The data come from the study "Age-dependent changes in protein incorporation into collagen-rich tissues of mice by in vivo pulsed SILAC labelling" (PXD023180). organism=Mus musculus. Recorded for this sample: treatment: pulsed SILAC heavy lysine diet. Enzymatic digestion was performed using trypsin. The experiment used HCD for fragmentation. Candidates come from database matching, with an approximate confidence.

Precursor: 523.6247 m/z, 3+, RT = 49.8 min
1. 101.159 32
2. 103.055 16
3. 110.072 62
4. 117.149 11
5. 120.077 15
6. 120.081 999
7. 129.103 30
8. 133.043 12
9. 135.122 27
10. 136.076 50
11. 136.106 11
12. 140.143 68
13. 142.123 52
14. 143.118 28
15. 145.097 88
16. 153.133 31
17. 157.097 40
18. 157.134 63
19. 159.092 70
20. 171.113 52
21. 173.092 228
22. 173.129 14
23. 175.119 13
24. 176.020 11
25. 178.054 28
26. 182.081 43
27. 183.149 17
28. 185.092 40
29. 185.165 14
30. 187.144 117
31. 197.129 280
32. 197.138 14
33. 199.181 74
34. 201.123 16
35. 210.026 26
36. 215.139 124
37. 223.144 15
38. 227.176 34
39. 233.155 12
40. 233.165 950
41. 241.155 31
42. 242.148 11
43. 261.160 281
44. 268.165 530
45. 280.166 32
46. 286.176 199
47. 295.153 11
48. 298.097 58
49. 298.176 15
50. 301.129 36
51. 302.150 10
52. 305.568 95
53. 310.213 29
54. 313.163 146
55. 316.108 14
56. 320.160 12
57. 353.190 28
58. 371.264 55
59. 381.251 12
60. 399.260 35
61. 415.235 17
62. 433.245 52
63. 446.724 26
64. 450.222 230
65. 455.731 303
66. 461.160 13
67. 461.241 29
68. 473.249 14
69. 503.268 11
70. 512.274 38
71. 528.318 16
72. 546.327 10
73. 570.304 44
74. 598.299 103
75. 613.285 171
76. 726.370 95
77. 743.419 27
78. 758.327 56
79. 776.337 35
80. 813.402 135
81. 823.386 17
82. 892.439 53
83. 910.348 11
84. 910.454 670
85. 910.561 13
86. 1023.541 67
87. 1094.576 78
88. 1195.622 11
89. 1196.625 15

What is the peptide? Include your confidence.
FIITALPSIYHC[Carbamidomethyl]K[Label:13C(6)] - 99%

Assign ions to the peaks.
153.133  y1
313.163  y2
450.222  y3
613.285  y4
726.370  y5
813.402  y6
910.454  y7
455.731  y7^2
1023.541  y8
512.274  y8^2
1094.576  y9
1195.622  y10
261.160  b2
546.327  b5
135.122  y1-H2O
136.106  y1-NH3
295.153  y2-H2O
892.439  y7-H2O
446.724  y7-H2O^2
503.268  y8-H2O^2
528.318  b5-H2O
233.165  a2
145.097  int. TA-CO
157.097  int. PS-CO
173.092  int. TA
173.129  int. SI-CO
185.092  int. PS
187.144  int. IT-CO
197.129  int. IT-H2O
199.181  int. II-CO
201.123  int. SI
215.139  int. IT
227.176  int. II
268.165  int. ITA-H2O
280.166  int. LPS-H2O
286.176  int. ITA
298.097  int. HC[Carbamidomethyl]
298.176  int. LPS
301.129  int. YH
399.260  int. IITA
461.160  int. YHC[Carbamidomethyl]
461.241  int. PSIY
598.299  int. PSIYH
758.327  int. PSIYHC[Carbamidomethyl]
110.072  immonium H
120.081  immonium F
133.043  immonium C(cam)
136.076  immonium Y
1196.625  y10 iso1

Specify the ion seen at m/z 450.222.
That's y3 at m/z 450.222, in other words the last 3 residues (HCK), charge 1+.

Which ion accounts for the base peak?
At m/z 120.081: immonium F, corresponding to the immonium ion of phenylalanine.